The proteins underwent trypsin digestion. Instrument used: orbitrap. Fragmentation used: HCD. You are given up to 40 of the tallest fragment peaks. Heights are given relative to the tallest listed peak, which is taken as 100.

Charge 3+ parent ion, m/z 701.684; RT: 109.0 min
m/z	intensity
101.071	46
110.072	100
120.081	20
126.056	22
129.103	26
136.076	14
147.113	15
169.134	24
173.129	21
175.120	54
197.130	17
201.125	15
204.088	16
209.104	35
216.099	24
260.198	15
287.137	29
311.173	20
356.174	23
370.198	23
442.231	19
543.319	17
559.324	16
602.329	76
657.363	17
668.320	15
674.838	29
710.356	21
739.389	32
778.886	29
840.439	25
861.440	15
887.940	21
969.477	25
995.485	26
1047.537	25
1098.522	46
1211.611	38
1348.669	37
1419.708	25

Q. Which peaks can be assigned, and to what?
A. 101.071 [Q immonium], 110.072 [H immonium], 120.081 [F immonium], 173.129 [a2], 175.120 [y1], 201.125 [b2], 209.104 [internal HA], 216.099 [internal SQ], 287.137 [y2-NH3], 311.173 [b3-H2O], 356.174 [internal AFH], 370.198 [y6++], 602.329 [y5], 674.838 [y11++], 710.356 [y12++], 739.389 [y6], 778.886 [y13++], 840.439 [y7], 887.940 [y15++], 969.477 [y8], 995.485 [y17++], 1098.522 [y9], 1211.611 [y10], 1348.669 [y11], 1419.708 [y12]

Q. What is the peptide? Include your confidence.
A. LSQAFHAHLEETHGQIER
Match confidence: very strong

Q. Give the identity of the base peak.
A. The ion at m/z 110.072 is H immonium, corresponding to the immonium ion of histidine.

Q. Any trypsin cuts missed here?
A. No missed cleavages.

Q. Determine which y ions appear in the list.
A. y1, y5, y6, y7, y8, y9, y10, y11, y12, y13, y15 and y17.

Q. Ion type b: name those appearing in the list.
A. b2.